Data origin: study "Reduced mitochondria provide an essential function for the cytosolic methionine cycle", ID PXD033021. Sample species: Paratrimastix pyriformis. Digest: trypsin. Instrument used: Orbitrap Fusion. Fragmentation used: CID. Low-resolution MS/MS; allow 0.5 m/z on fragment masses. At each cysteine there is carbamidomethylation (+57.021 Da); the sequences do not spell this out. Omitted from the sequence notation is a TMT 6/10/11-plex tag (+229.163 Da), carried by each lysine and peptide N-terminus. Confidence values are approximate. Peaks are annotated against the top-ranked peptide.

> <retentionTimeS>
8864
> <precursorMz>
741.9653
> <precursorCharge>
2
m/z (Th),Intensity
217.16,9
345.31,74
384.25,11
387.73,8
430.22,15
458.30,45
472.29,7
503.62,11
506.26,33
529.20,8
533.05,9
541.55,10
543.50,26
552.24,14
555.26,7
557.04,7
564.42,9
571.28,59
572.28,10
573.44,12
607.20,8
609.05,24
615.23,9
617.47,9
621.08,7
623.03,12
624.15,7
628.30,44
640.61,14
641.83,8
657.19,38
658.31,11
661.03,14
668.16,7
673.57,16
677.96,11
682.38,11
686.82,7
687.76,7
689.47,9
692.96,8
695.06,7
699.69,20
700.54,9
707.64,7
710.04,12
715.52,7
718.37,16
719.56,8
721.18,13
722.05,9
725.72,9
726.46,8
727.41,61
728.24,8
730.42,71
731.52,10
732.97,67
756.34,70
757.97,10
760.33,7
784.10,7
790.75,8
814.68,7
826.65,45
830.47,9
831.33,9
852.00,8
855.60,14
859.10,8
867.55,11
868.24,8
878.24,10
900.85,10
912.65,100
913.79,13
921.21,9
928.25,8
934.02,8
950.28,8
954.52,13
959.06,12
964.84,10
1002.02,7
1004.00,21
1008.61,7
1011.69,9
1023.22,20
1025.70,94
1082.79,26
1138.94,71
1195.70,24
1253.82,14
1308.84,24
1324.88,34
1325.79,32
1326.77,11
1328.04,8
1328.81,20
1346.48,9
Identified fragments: y4 472.29, y5 +G 529.20, y6 +Q 657.19, y7 +V 756.34, y8 +V 855.60, y9 +G 912.65, y10 +L 1025.70, y11 +L 1138.94, b1 +D 345.31, b2 +L 458.30, b3 +L 571.28, b4 +G 628.30, b5 +V 727.41, b6 +V 826.65, b7 +Q 954.52, b8 +G 1011.69, b9 +A 1082.79, b10 +L 1195.70, b11 +L 1308.84, y3-NH3 384.25, y10-NH3 1008.61, a2 430.22, a3 543.50, precursor-H2O^2 732.97, b3 iso1 572.28, y6 iso1 658.31, b5 iso1 728.24, y9 iso1 913.79
Putative peptide: DLLGVVQGALLR
Match confidence: very strong
Share of listed intensity explained: 54%
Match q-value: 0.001
Protein: Ufm1-specific protease 2 (PAPYR_4349, A0ABQ8USA4)
Protein positions: 236-247
Protein's organism: Paratrimastix pyriformis
Observed mass: 1481.916 Da
Termini: one end was not made by the enzyme
Residues the ladder does not order: none